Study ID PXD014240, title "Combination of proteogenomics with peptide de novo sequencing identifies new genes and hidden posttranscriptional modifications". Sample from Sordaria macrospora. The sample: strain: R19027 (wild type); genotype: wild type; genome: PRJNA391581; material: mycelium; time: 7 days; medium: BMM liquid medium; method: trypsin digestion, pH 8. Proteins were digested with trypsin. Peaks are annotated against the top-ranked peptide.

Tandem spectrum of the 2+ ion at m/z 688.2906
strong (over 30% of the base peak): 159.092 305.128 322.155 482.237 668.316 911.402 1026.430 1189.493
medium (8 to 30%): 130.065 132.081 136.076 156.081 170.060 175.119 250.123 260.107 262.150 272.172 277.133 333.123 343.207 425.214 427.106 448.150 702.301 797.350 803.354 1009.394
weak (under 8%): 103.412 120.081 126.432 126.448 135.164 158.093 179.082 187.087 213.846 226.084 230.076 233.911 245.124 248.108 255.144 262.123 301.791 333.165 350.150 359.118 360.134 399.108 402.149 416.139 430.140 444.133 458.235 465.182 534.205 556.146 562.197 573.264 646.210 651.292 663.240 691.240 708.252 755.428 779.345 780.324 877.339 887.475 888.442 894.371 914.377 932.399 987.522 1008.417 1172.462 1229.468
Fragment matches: y1 = 175.119; y2 = 262.150; y3 = 425.214; y4 = 482.237; y5 = 668.316; y7 = 911.402; y8 = 1026.430; y9 = 1189.493; b2 = 350.150; b3 = 465.182; y1-NH3 = 158.093; y2-NH3 = 245.124; y5-NH3 = 651.292; y6-H2O = 779.345; y7-NH3 = 894.371; y8-H2O = 1008.417; y8-NH3 = 1009.394; y9-NH3 = 1172.462; b4-NH3 = 562.197; b5-NH3 = 691.240; a2 = 322.155; internal DN = 230.076; internal DNE = 359.118; imm(Y) = 136.076; imm(W) = 159.092
Sequences that fit:
1. WYDNEWGYSR (confidence 99%)
Mods: none; Monoisotopic mass: 1374.5629 Da; Mass error: +2.7 ppm; Intensity explained: 60%; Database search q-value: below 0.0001; Species: Sordaria macrospora; Cleavage: one end was not made by the enzyme; Order not shown by the fragments: N4-E5